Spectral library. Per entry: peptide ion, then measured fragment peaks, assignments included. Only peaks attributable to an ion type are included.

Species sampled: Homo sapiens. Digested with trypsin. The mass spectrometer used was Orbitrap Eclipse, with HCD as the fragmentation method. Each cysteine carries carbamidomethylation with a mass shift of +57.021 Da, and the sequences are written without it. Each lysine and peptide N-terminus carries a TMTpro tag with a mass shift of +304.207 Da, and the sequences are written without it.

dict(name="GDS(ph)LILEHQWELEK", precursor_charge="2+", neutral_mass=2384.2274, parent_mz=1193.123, msms=[(110.071, 342, "Imm-H"), (305.213, 505, "tag ion"), (451.319, 798, "y1"), (477.262, 669, "b2"), (546.284, 611, "b3-H3PO4"), (580.361, 434, "y2"), (581.246, 146, "EHQW internal"), (659.367, 999, "b4-H3PO4"), (693.444, 449, "y3"), (772.450, 574, "b5-H3PO4"), (822.486, 266, "y4"), (885.534, 232, "b6-H3PO4"), (1008.565, 289, "y5"), (1014.573, 375, "b7-H3PO4"), (1136.623, 175, "y6"), (1151.633, 166, "b8-H3PO4"), (1152.636, 223, "b8-H3PO4 M+1")])
Certainty: near certain, 99%

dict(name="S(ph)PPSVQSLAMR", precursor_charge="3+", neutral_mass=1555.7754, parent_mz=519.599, msms=[(158.092, 113, "y1-NH3"), (175.119, 360, "y1"), (272.160, 105, "SLA internal"), (289.132, 208, "y2-NH3"), (306.159, 152, "y2"), (344.183, 185, "y6-H2O++"), (360.169, 147, "y3-NH3"), (377.196, 383, "y3"), (471.288, 216, "b2-H3PO4"), (472.213, 92, "b1"), (490.280, 319, "y4"), (577.312, 999, "y5"), (655.373, 395, "b4-H3PO4"), (687.359, 195, "y6-H2O"), (688.344, 342, "y6-NH3"), (705.370, 986, "y6"), (735.339, 222, "b4-H2O"), (754.441, 117, "b5-H3PO4"), (804.438, 273, "y7"), (891.469, 279, "y8"), (988.521, 80, "y9")])
Certainty: near certain, 99%